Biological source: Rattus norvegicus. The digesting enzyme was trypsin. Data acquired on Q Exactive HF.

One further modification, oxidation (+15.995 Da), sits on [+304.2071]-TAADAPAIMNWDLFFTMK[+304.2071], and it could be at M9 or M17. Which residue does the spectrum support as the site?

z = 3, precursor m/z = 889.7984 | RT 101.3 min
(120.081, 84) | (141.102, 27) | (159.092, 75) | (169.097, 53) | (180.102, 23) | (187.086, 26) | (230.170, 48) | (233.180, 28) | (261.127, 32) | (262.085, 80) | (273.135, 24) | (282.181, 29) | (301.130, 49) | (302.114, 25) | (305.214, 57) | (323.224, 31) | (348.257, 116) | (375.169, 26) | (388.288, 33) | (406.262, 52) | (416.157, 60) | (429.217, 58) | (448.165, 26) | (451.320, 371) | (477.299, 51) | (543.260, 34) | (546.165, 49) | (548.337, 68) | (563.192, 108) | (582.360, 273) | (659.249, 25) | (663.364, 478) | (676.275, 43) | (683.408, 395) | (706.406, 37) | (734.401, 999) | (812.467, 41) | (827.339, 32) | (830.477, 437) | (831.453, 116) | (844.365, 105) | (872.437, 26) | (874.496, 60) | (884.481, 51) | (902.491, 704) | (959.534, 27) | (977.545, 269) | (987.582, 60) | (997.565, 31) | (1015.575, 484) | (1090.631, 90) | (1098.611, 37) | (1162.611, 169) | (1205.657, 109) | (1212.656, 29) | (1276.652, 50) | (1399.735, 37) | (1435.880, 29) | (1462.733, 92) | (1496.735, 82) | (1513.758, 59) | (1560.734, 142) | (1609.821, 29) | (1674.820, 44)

The fragment evidence, y(2)+ at 582.360, y(3)+ at 683.408 and y(4)+ at 830.477, agrees with M9 but not with M17. Result: site M9, [+304.2071]-TAADAPAIM[+15.9949]NWDLFFTMK[+304.2071].

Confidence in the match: 99%
Fragment ions: 451.320: y(1)+, 582.360: y(2)+, 683.408: y(3)+, 830.477: y(4)+, 977.545: y(5)+, 1090.631: y(6)+, 1205.657: y(7)+, 406.262: b(1)+, 477.299: b(2)+, 548.337: b(3)+, 663.364: b(4)+, 734.401: b(5)+, 831.453: b(6)+, 902.491: b(7)+, 1015.575: b(8)+, 1162.611: b(9)+, 1276.652: b(10)+, 1462.733: b(11)+, 812.467: y(4)-H2O+, 959.534: y(5)-H2O+, 884.481: b(7)-H2O+, 997.565: b(8)-H2O+, 1098.611: b(9)-CH4SO+, 1212.656: b(10)-CH4SO+, 1513.758: b(12)-CH4SO+, 1560.734: b(12)-NH3+, 706.406: a(5)+, 874.496: a(7)+, 987.582: a(8)+, 141.102: int(AP-CO), 169.097: int(AP), 261.127: int(IM[+15.9949]), 262.085: int(M[+15.9949]N), 273.135: int(NW-CO), 282.181: int(PAI), 301.130: int(NW), 302.114: int(WD), 375.169: int(IM[+15.9949]N), 416.157: int(NWD), 429.217: int(PAIM[+15.9949]), 448.165: int(M[+15.9949]NW), 543.260: int(PAIM[+15.9949]N), 563.192: int(M[+15.9949]NWD), 120.081: F immonium, 159.092: W immonium, 305.214: cleaved tag